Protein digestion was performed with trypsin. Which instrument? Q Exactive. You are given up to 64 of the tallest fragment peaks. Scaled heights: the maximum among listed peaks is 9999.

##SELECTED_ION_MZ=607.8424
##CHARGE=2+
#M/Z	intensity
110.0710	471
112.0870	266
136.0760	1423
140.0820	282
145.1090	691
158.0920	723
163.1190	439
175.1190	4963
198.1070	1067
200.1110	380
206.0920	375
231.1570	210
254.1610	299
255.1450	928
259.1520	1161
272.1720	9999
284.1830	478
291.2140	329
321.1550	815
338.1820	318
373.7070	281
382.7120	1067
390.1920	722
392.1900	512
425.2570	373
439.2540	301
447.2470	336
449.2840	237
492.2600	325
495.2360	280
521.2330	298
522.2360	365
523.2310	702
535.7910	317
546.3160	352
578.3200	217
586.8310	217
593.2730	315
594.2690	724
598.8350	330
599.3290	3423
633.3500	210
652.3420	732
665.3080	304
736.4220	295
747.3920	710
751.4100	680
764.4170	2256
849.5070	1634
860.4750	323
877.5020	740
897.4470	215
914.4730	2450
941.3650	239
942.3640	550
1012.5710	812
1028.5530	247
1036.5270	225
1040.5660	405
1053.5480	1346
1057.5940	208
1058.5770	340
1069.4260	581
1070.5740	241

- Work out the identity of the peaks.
  175.1190 = y1 | 599.3290 = prec-NH3++ | 914.4730 = y7 | 764.4170 = b5 | 849.5070 = a6 | 136.0760 = imm(Y) | 382.7120 = b5++ | 321.1550 = y2-NH3 | 1012.5710 = a7 | 877.5020 = b6 | 652.3420 = y5 | 158.0920 = y1-NH3 | 747.3920 = b5-NH3 | 145.1090 = cleaved tag | 751.4100 = y6 | 1040.5660 = b7 | 546.3160 = b3-NH3 | 447.2470 = b2-NH3 | 598.8350 = prec-H2O++ | 860.4750 = b6-NH3 | 338.1820 = y2 | 439.2540 = b6++ | 736.4220 = a5 | 373.7070 = b5-H2O++ | 112.0870 = imm(R-NH3) | 897.4470 = y7-NH3 | 633.3500 = b4-NH3

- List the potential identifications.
  (+144.10)-RYVSNIYR (99%)

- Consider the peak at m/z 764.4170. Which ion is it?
  m/z 764.4170: b5, the first 5 residues (RYVSN), charge 1+.

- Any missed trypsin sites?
  1, located after R1.

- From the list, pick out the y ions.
  y1, y2, y5, y6 and y7.